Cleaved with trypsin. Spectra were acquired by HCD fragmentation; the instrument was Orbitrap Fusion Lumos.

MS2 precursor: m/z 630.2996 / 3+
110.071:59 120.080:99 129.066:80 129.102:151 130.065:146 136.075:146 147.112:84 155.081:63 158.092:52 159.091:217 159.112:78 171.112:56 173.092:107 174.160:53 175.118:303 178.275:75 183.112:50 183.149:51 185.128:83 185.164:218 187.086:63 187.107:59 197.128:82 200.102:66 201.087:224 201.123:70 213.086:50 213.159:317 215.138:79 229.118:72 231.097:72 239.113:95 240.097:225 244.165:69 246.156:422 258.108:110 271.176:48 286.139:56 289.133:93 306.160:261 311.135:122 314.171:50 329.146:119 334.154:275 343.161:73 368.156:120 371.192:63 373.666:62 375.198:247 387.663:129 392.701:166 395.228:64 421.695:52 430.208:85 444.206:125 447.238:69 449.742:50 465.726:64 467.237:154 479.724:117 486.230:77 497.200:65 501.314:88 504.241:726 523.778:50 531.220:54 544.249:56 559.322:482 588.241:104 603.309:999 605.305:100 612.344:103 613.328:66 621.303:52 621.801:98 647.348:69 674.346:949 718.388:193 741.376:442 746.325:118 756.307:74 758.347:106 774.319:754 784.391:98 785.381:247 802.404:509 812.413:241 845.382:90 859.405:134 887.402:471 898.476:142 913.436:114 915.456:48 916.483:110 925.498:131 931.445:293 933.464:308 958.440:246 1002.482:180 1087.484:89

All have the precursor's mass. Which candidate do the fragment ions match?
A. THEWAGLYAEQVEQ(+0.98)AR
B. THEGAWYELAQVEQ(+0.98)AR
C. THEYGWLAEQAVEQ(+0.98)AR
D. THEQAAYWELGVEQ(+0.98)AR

Answer: C

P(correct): 99%
Fragment matches:
* 175.118 = y1
* 246.156 = y2
* 375.198 = y3
* 504.241 = y4
* 603.309 = y5
* 674.346 = y6
* 802.404 = y7
* 931.445 = y8
* 1002.482 = y9
* 239.113 = b2
* 368.156 = b3
* 531.220 = b4
* 588.241 = b5
* 774.319 = b6
* 387.663 = b6^2
* 887.402 = b7
* 444.206 = b7^2
* 958.440 = b8
* 479.724 = b8^2
* 1087.484 = b9
* 544.249 = b9^2
* 158.092 = y1-NH3
* 486.230 = y4-H2O
* 784.391 = y7-H2O
* 785.381 = y7-NH3
* 392.701 = y7-H2O^2
* 913.436 = y8-H2O
* 756.307 = b6-H2O
* 746.325 = a6
* 859.405 = a7
* 171.112 = internal AV
* 173.092 = internal AE-CO
* 185.128 = internal LA
* 200.102 = internal QA
* 201.087 = internal AE
* 201.123 = internal VE-CO
* 229.118 = internal VE
* 240.097 = internal EQ-H2O
* 258.108 = internal EQ
* 311.135 = internal AEQ-H2O
* 314.171 = internal LAE
* 329.146 = internal AEQ
* 110.071 = immonium H
* 136.075 = immonium Y
* 159.091 = immonium W